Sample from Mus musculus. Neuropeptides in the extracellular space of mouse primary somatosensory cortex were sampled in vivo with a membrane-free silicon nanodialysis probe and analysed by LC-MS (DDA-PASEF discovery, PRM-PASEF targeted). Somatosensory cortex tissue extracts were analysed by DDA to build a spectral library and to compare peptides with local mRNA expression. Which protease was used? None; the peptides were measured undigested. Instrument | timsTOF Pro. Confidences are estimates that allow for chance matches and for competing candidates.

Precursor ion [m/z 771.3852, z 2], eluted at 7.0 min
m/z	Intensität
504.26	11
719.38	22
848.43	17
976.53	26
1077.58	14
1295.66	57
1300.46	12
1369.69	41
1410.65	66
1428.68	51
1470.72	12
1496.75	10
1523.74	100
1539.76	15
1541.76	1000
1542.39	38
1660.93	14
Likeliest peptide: ATYETKESKKEDL [confident, 99%]
Chemical formula: C66H108N16O26
Share of listed intensity explained: 83%
Cleavages seen: 8 of 12
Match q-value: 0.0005
Peaks accounted for: [(504.26, "y4"), (848.43, "y7"), (976.53, "y8"), (1077.58, "y9"), (1369.69, "y11"), (1470.72, "y12"), (1295.66, "b11"), (1410.65, "b12"), (1541.76, "prec")]